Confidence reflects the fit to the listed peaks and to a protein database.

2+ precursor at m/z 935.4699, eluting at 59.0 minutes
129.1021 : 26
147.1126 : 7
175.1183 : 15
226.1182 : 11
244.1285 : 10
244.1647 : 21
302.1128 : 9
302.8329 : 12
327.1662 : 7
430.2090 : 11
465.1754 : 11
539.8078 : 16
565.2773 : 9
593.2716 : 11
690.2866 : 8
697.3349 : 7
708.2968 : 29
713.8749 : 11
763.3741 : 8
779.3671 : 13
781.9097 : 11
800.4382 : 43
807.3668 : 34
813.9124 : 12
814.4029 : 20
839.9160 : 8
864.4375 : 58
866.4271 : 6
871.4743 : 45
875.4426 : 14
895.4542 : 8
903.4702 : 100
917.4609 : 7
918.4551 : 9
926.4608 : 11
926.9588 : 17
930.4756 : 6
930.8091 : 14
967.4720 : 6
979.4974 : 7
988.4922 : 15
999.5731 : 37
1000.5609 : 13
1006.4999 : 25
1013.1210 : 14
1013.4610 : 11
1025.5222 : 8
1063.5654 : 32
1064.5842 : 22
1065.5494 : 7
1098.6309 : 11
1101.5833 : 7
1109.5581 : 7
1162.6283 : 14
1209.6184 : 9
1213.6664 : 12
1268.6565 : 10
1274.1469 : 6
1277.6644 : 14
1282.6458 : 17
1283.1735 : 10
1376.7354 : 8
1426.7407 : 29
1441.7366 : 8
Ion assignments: y1 = 175.12; y7 = 864.44; y9 = 1063.57; y10 = 1162.63; y11 = 1277.66; y13^2 = 813.91; b2 = 244.13; b3 = 430.21; b4 = 593.27; b5 = 708.30; b6 = 807.37; b8 = 1006.50; y7-CH4SO = 800.44; y8-CH4SO = 871.47; y8-NH3 = 918.46; y9-CH4SO = 999.57; y11-CH4SO = 1213.67; y12-CH4SO = 1376.74; y13-CH4SO^2 = 781.91; b2-H2O = 226.12; b5-H2O = 690.29; b7-H2O = 917.46; b8-H2O = 988.49; a4 = 565.28; a6 = 779.37; prec-CH4SO^2 = 903.47; prec-H2O^2 = 926.46; prec-NH3^2 = 926.96; internal-DWY = 465.18
Possible identities:
- KDWYDVKAPAM(+15.99)FNIR - 99%
Explained intensity: 61%
Precursor neutral mass: 1868.925 Da
Residues the ladder does not order: K1-D2, K7-A8, P9-I14

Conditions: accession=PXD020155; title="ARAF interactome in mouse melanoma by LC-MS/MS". Sample origin: Mus musculus. The sample: strain: NRAS-mutated mouse melanoma cells; material: cultured melanoma cells; medium: HAM F-12 with 10% fetal bovine serum; extract: anti-ARAF immunoprecipitation, on-bead tryptic digest. The enzyme used for digestion was trypsin. Acquired on Q Exactive HF-X with HCD.